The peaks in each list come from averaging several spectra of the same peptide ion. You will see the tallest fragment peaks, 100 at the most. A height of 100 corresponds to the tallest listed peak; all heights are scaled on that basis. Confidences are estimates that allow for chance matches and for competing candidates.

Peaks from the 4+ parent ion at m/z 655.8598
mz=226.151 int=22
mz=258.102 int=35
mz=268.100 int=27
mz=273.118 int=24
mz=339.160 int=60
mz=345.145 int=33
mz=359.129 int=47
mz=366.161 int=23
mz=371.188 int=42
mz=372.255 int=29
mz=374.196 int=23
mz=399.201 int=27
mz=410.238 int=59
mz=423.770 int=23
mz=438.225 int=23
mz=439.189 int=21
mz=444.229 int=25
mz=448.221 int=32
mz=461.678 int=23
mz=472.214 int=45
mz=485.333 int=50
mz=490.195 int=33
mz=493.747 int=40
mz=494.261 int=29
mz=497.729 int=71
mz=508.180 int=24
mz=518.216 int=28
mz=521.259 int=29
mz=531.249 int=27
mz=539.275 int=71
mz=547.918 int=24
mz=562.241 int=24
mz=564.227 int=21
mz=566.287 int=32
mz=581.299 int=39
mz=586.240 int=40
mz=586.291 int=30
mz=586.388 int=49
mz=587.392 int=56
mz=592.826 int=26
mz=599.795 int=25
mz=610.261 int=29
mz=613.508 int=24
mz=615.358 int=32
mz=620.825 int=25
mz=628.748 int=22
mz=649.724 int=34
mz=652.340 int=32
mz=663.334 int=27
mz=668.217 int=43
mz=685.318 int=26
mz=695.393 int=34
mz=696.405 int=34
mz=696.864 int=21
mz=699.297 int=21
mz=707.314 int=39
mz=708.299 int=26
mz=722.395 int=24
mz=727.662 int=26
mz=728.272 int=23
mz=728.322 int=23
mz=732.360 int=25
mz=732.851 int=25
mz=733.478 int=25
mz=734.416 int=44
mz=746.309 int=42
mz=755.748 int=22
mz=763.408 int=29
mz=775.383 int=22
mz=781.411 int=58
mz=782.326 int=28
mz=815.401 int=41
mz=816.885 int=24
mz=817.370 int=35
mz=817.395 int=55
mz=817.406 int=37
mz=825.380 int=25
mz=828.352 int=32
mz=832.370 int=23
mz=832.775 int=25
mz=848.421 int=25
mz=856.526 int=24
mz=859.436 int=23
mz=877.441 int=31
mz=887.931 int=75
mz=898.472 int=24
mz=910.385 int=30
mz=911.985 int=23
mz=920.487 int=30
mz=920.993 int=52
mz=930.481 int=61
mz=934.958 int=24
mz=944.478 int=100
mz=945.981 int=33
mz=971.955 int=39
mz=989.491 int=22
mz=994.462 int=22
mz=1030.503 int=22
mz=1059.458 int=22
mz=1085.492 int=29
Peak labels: 372.255 y3; 485.333 y4; 586.388 y5; 423.770 y7++; 410.238 y11+++; 920.487 y16++; 581.299 b5; 781.411 b7; 732.360 b13++; 887.931 b16++; 944.478 b17++; 226.151 y2-H2O; 911.985 y16-NH3++; 763.408 b7-H2O; 732.851 b13++ M+1; 920.993 y16++ M+1
Best candidate: KFSFALSPDYVHAPVDLFTLKPK (highly likely, 90%)
Modified residues: none
Formula: C127H190N28O32
Calculated mass: 2619.4101 Da
Intensity explained: 21%
Bonds covered: 9 of 22
Stretches of unproven order: K1-A5, L6-S7, P8-H12, P14-D16, K21-K23

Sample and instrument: Species of origin: Zea mays. Fragmentation: CID.